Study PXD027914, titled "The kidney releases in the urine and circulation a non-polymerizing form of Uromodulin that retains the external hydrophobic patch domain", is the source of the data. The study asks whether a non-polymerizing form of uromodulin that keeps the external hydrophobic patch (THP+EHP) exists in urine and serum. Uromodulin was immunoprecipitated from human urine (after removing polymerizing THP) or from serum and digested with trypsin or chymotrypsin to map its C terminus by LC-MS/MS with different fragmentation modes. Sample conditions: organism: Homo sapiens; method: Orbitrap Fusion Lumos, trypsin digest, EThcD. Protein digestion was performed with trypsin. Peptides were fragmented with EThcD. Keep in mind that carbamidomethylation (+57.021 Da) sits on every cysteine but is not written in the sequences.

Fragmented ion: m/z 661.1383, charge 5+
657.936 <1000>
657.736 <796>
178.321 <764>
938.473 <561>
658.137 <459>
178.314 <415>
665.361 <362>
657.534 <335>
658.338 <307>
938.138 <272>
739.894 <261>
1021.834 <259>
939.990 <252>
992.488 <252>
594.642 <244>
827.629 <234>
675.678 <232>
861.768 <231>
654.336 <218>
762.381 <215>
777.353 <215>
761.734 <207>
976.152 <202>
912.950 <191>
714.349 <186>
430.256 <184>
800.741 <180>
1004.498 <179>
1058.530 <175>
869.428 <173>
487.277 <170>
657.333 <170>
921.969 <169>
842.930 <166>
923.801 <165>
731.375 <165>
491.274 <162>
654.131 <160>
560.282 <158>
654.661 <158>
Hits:
1. KFHGTVQHISPATGSEFSLLQADNATGNFVK, probability 90%
Modifications: none; Calculated monoisotopic mass: 3300.6527 Da; Error: +0.7 ppm; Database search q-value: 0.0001
Annotation: 430.26: c_3; 487.28: c_4; 491.27: z_4; 657.53: precursor-H2O^5; 657.74: precursor-NH3^5; 657.94: precursor-NH3^5 iso1; 658.14: precursor-NH3^5 iso2; 658.34: precursor-NH3^5 iso3; 665.36: y_6; 675.68: b_19+++; 739.89: c_14++; 761.73: c_21+++; 861.77: c_24+++; 869.43: z_16++; 912.95: b_17++; 938.14: c_27+++; 938.47: c_27+++ iso1; 976.15: c_28+++; 1004.50: b_19-NH3++; 1058.53: y_30+++